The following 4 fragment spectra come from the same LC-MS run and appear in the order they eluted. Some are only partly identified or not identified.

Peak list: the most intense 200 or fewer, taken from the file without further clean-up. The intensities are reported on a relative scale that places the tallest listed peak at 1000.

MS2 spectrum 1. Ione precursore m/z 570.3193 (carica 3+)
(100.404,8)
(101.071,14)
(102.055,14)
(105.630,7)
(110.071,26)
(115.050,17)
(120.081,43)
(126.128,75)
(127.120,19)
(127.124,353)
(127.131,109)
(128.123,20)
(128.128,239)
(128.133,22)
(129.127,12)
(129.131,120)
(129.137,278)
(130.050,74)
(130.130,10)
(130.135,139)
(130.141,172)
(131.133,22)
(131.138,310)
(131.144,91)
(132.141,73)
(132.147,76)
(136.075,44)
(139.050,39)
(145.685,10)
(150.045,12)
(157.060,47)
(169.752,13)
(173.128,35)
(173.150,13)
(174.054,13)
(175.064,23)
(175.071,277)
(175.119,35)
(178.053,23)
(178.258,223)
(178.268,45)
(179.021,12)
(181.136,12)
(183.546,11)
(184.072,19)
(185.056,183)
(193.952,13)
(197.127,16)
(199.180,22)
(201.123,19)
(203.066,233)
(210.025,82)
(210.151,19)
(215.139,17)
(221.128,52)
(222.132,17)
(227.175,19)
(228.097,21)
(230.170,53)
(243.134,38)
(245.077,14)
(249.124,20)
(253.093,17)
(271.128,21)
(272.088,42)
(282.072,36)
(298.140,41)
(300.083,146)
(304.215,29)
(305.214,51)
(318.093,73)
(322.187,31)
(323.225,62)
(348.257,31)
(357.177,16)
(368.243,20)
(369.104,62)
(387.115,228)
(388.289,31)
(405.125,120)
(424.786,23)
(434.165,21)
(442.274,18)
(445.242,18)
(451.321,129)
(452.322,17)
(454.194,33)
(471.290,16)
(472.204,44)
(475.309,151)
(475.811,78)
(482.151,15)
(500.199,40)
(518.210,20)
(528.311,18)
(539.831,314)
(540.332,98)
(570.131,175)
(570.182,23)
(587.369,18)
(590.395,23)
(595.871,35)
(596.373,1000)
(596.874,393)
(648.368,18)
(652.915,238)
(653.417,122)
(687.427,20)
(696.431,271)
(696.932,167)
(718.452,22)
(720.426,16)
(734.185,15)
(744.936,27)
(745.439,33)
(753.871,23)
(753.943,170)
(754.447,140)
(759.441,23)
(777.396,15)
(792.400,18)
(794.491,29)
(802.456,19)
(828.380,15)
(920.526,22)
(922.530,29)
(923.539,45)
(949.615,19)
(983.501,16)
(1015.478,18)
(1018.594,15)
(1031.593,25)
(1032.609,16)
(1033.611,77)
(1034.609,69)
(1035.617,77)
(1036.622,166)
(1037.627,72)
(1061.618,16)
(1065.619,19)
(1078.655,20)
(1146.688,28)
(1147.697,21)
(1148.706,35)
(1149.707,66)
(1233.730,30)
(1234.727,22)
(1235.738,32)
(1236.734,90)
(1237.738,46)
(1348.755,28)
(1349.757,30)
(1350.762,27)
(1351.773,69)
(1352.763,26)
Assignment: DSDSILETLQRK(+304.21), 99%
PTMs: a TMTpro tag on K12 | Calculated monoisotopic mass: 1707.9328 Da | Share of listed intensity explained: 69%
Peak labels:
| m/z | ion |
|---|---|
| 101.071 | imm. Q |
| 102.055 | imm. E |
| 126.128 | reporter ion |
| 127.120 | reporter ion |
| 127.124 | reporter ion |
| 127.131 | reporter ion |
| 128.123 | reporter ion |
| 128.128 | reporter ion |
| 128.133 | reporter ion |
| 129.127 | reporter ion |
| 129.131 | reporter ion |
| 129.137 | reporter ion |
| 130.130 | reporter ion |
| 130.135 | reporter ion |
| 130.141 | reporter ion |
| 131.133 | reporter ion |
| 131.138 | reporter ion |
| 131.144 | reporter ion |
| 132.141 | reporter ion |
| 132.147 | reporter ion |
| 173.128 | int. SI-CO |
| 175.071 | a2 |
| 185.056 | b2-H2O |
| 197.127 | int. TL-H2O |
| 199.180 | int. IL-CO |
| 201.123 | int. SI |
| 203.066 | b2 |
| 215.139 | int. TL |
| 227.175 | int. IL |
| 243.134 | int. LE |
| 300.083 | b3-H2O |
| 304.215 | y2²⁺ |
| 305.214 | tag ion |
| 318.093 | b3 |
| 368.243 | y3²⁺ |
| 387.115 | b4-H2O |
| 405.125 | b4 |
| 424.786 | y4²⁺ |
| 451.321 | y1 |
| 452.322 | y1 13C |
| 475.309 | y5²⁺ |
| 475.811 | y5²⁺ 13C |
| 500.199 | b5-H2O |
| 518.210 | b5 |
| 539.831 | y6²⁺ |
| 540.332 | y6²⁺ 13C |
| 587.369 | y7-H2O²⁺ |
| 590.395 | y2-NH3 |
| 596.373 | y7²⁺ |
| 596.874 | y7²⁺ 13C |
| 652.915 | y8²⁺ |
| 653.417 | y8²⁺ 13C |
| 687.427 | y9-H2O²⁺ |
| 696.431 | y9²⁺ |
| 696.932 | y9²⁺ 13C |
| 718.452 | y3-NH3 |
| 744.936 | y10-H2O²⁺ |
| 745.439 | y10-H2O²⁺ 13C |
| 753.943 | y10²⁺ |
| 754.447 | y10²⁺ 13C |
| 949.615 | y5 |
| 1078.655 | y6 |

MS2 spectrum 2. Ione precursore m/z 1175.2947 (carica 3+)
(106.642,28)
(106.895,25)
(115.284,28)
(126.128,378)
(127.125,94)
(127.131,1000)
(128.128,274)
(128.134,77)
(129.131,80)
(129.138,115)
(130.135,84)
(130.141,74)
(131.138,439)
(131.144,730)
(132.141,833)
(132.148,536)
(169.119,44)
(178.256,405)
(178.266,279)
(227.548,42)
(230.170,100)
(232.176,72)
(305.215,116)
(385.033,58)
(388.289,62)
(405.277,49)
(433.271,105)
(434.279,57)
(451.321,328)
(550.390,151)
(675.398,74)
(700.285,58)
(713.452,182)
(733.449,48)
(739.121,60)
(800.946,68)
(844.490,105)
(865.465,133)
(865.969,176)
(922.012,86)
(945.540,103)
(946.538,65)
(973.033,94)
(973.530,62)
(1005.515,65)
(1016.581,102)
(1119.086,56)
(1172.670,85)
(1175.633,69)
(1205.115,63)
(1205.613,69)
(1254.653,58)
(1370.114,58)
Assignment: (+304.21)-QLENSEK(+304.21)YEITYEDGVATMYVK(+304.21) at M+1, 99%
PTMs: a TMTpro tag on the N-terminus, a TMTpro tag on K7 and a TMTpro tag on K22 | Calculated monoisotopic mass: 3521.8421 Da | Share of listed intensity explained: 79%
Peak labels:
| m/z | ion |
|---|---|
| 126.128 | reporter ion |
| 127.125 | reporter ion |
| 127.131 | reporter ion |
| 128.128 | reporter ion |
| 128.134 | reporter ion |
| 129.131 | reporter ion |
| 129.138 | reporter ion |
| 130.135 | reporter ion |
| 130.141 | reporter ion |
| 131.138 | reporter ion |
| 131.144 | reporter ion |
| 132.141 | reporter ion |
| 132.148 | reporter ion |
| 305.215 | tag ion |
| 405.277 | a1 |
| 433.271 | b1 |
| 434.279 | b1 13C |
| 451.321 | y1 |
| 550.390 | y2 |
| 675.398 | b3 |
| 713.452 | y3 |
| 800.946 | b8²⁺ |
| 844.490 | y4 |
| 865.465 | b9²⁺ |
| 865.969 | b9²⁺ 13C |
| 922.012 | b10²⁺ |
| 945.540 | y5 |
| 946.538 | y5 13C |
| 1005.515 | b6 |
| 1016.581 | y6 |
| 1172.670 | y8 |

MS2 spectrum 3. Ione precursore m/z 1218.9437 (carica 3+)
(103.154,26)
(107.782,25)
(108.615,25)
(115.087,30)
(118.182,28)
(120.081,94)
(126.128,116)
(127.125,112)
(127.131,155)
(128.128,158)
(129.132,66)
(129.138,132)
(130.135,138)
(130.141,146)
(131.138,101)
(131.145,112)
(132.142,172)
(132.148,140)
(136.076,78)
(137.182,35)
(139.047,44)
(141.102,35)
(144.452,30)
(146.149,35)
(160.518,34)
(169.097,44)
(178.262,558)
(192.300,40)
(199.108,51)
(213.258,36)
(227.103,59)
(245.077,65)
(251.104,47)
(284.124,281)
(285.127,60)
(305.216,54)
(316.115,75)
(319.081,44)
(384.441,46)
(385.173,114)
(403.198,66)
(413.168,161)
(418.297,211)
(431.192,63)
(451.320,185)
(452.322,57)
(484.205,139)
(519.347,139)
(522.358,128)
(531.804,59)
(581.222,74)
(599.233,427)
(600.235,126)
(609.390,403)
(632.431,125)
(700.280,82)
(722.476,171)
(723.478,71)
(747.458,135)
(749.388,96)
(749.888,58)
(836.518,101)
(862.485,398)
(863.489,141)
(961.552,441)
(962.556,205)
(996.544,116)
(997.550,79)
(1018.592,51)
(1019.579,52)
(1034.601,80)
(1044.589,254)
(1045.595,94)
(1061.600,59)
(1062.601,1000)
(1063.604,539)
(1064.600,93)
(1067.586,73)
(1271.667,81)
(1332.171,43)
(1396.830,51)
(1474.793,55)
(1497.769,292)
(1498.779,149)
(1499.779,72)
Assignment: (+304.21)-LTIDDVTPADEADYSFVPEGFAC(+57.02)NLSAK(+304.21) at M+1, 99%
PTMs: a TMTpro tag on the N-terminus, carbamidomethylation on C23 and a TMTpro tag on K28 | Calculated monoisotopic mass: 3652.8104 Da | Share of listed intensity explained: 85%
Peak labels:
| m/z | ion |
|---|---|
| 120.081 | imm. F |
| 126.128 | reporter ion |
| 127.125 | reporter ion |
| 127.131 | reporter ion |
| 128.128 | reporter ion |
| 129.132 | reporter ion |
| 129.138 | reporter ion |
| 130.135 | reporter ion |
| 130.141 | reporter ion |
| 131.138 | reporter ion |
| 131.145 | reporter ion |
| 132.142 | reporter ion |
| 132.148 | reporter ion |
| 136.076 | imm. Y |
| 141.102 | int. PA-CO |
| 169.097 | int. PA |
| 199.108 | int. TP |
| 227.103 | int. PE |
| 245.077 | int. DE |
| 251.104 | int. YS |
| 284.124 | int. PAD |
| 285.127 | int. PAD 13C |
| 305.216 | tag ion |
| 316.115 | int. ADE |
| 385.173 | int. TPAD |
| 413.168 | int. PADE |
| 418.297 | b1 |
| 431.192 | int. PEGF |
| 451.320 | y1 |
| 452.322 | y1 13C |
| 484.205 | int. PADEA |
| 519.347 | b2 |
| 522.358 | y2 |
| 599.233 | int. PADEAD |
| 600.235 | int. PADEAD 13C |
| 609.390 | y3 |
| 632.431 | b3 |
| 722.476 | y4 |
| 723.478 | y4 13C |
| 747.458 | b4 |
| 749.388 | y11²⁺ |
| 749.888 | y11²⁺ 13C |
| 836.518 | y5 |
| 862.485 | b5 |
| 863.489 | b5 13C |
| 961.552 | b6 |
| 962.556 | b6 13C |
| 996.544 | y6 |
| 997.550 | y6 13C |
| 1034.601 | a7 |
| 1044.589 | b7-H2O |
| 1045.595 | b7-H2O 13C |
| 1062.601 | b7 |
| 1063.604 | b7 13C |
| 1064.600 | b7 13C2 |
| 1067.586 | y7 |
| 1271.667 | y9 |
| 1497.769 | y11 |
| 1498.779 | y11 13C |
| 1499.779 | y11 13C2 |

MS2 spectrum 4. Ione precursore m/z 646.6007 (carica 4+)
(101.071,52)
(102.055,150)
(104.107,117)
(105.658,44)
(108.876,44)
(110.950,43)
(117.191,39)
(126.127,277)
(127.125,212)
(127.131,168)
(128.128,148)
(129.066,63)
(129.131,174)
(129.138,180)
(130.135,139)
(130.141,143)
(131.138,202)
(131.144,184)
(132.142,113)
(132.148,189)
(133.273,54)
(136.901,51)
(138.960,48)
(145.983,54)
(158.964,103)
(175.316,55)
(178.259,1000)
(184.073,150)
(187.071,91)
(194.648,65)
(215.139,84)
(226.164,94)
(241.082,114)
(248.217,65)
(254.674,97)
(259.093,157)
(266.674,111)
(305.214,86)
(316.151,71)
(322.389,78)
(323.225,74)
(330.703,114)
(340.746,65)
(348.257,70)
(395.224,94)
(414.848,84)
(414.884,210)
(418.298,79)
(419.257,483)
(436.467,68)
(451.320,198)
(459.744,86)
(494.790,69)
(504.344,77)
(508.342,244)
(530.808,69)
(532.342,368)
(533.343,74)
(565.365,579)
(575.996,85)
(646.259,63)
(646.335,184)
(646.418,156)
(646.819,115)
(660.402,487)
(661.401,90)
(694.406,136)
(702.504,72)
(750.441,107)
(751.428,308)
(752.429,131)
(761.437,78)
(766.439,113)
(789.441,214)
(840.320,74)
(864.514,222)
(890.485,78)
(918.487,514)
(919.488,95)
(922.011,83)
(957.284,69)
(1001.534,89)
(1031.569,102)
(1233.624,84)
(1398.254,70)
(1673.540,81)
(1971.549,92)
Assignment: (+304.21)-NLQQ(+0.98)EISDLTEQIAEGGK(+304.21) at M+1, 80%
Peak labels:
| m/z | ion |
|---|---|
| 101.071 | imm. Q |
| 102.055 | imm. E |
| 126.127 | reporter ion |
| 127.125 | reporter ion |
| 127.131 | reporter ion |
| 128.128 | reporter ion |
| 129.131 | reporter ion |
| 129.138 | reporter ion |
| 130.135 | reporter ion |
| 130.141 | reporter ion |
| 131.138 | reporter ion |
| 131.144 | reporter ion |
| 132.142 | reporter ion |
| 132.148 | reporter ion |
| 187.071 | int. EG |
| 215.139 | int. LT |
| 226.164 | y1²⁺ |
| 241.082 | int. Q(+0.98)E-H2O |
| 254.674 | y2²⁺ |
| 259.093 | int. Q(+0.98)E |
| 305.214 | tag ion |
| 316.151 | int. ISD |
| 419.257 | b1 |
| 451.320 | y1 |
| 494.790 | y7-H2O²⁺ |
| 504.344 | a2 |
| 508.342 | y2 |
| 532.342 | b2 |
| 533.343 | b2 13C |
| 565.365 | y3 |
| 660.402 | b3 |
| 661.401 | b3 13C |
| 694.406 | y4 |
| 789.441 | b4 |
| 890.485 | a5 |
| 918.487 | b5 |
| 919.488 | b5 13C |
| 1031.569 | b6 |
| 1233.624 | b8 |

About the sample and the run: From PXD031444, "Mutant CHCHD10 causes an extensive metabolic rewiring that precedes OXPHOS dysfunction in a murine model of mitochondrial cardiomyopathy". organism=Mus musculus. The peptides come from proteins digested with trypsin. Spectra were recorded on Orbitrap Fusion Lumos using HCD fragmentation.